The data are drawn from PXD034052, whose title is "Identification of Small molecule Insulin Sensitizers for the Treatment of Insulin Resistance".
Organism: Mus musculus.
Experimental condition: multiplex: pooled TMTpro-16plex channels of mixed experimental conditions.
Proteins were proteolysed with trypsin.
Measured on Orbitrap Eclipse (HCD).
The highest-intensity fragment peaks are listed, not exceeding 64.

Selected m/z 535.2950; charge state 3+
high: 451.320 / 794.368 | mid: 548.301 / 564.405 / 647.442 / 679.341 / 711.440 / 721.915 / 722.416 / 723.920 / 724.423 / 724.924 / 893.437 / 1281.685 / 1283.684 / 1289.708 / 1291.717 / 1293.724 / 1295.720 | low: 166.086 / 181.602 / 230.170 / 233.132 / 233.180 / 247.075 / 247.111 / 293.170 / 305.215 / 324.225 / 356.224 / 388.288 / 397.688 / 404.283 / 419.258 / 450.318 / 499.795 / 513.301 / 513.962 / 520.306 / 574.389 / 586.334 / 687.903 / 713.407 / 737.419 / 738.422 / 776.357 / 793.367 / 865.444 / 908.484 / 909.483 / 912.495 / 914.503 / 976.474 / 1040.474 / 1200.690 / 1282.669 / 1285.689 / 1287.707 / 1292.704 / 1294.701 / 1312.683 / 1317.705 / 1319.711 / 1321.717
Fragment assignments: [(451.320, "y1"), (564.405, "y2"), (711.440, "y3"), (356.224, "y3^2"), (419.258, "b1"), (548.301, "b2"), (679.341, "b3"), (794.368, "b4"), (893.437, "b5"), (1040.474, "b6"), (647.442, "y3-64"), (324.225, "y3-64^2"), (776.357, "b4-18"), (976.474, "b6-64"), (520.306, "a2"), (865.444, "a5"), (513.962, "precursor-64^3"), (247.075, "int(MD)"), (247.111, "int(VM[+15.9949])"), (305.215, "intact tag")]
What it could be: {"[+304.2071]-NEMDVM[+15.9949]IK[+304.2071]": "very high, 99%"}
PTMs: a TMTpro tag on the N-terminus, oxidation on M6 and a TMTpro tag on K8 | Formula: C56[13C]14H120N12[15N]4O21S2 | Intensity explained: 47% | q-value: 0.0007 | Precursor neutral mass: 1602.863 Da | Order not fixed by the main ion series: none